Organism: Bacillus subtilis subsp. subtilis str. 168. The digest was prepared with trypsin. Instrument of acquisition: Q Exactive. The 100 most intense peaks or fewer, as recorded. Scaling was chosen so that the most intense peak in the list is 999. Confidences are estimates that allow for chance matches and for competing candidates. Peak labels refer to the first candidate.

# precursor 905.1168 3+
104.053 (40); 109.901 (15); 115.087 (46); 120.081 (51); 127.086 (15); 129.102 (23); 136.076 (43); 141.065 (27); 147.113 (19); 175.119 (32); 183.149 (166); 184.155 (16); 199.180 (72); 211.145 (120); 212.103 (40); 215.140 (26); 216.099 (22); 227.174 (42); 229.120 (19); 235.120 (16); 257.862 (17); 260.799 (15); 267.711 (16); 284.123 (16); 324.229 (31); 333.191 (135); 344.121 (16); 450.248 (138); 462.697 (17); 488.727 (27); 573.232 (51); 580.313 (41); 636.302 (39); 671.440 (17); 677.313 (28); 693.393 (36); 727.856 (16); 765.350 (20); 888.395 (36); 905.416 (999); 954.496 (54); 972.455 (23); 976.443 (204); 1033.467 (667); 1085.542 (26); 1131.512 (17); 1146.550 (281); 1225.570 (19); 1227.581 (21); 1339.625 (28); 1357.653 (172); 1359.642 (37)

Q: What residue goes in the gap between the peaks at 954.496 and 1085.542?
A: Spacing 131.046 -> methionine (M), residue mass 131.040.

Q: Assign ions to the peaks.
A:
- 104.053: imm M
- 120.081: imm F
- 175.119: y(1)
- 183.149: int(PL-CO)
- 199.180: a(2)
- 211.145: int(PL)
- 212.103: int(NP)
- 215.140: int(IT)
- 216.099: int(TN)
- 227.174: b(2)
- 324.229: int(PLI)
- 450.248: y(4)
- 488.727: y(9) 2+
- 580.313: b(5)
- 636.302: y(6)
- 693.393: b(6)
- 727.856: b(13) 2+
- 765.350: y(7)
- 954.496: b(8)
- 976.443: y(9)
- 1033.467: y(10)
- 1085.542: b(9)
- 1146.550: y(11)
- 1357.653: b(12)

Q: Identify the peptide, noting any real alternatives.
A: IITDHINFMGTNPLIGPNEADFGAR
Conf.: 0.99

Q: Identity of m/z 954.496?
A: m/z 954.496 corresponds to b(8), i.e. the first 8 residues (IITDHINF), charge 1+.

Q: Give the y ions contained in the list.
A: y1, y4, y6, y7, y9, y10 and y11.

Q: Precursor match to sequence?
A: m/z calculated: 905.1183. Resulting error: -1.6 ppm.

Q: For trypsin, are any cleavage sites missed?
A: Missed cleavages: none.